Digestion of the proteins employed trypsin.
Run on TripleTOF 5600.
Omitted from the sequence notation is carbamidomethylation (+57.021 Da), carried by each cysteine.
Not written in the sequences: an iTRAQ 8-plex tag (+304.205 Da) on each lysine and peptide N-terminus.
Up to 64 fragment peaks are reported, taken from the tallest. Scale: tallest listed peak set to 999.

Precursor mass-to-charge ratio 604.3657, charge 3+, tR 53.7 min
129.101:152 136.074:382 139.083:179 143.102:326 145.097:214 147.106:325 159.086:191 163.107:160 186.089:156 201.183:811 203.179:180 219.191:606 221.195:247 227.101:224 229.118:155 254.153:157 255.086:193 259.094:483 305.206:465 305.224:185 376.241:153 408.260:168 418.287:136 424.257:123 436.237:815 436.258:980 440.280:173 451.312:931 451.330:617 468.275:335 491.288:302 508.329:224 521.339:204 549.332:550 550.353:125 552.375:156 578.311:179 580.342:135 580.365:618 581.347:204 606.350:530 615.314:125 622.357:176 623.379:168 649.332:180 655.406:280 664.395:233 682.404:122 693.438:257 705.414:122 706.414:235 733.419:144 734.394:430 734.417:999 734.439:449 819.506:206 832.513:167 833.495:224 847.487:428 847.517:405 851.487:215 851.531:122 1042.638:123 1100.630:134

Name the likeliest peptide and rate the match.
MLGQLLGTLEK
Confidence: 0.99
Not ruled out: none found

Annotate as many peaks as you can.
| m/z | ion |
|---|---|
| 451.312 | y1 +K |
| 580.365 | y2 +E |
| 693.438 | y3 +L |
| 851.531 | y5 +GT |
| 436.258 | b1 +M |
| 549.332 | b2 +L |
| 606.350 | b3 +G |
| 734.417 | b4 +Q |
| 847.487 | b5 +L |
| 833.495 | y5-H2O |
| 623.379 | y9-NH3++ |
| 1100.630 | b8-H2O |
| 408.260 | a1 |
| 521.339 | a2 |
| 706.414 | a4 |

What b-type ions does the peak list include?
b1, b2, b3, b4 and b5.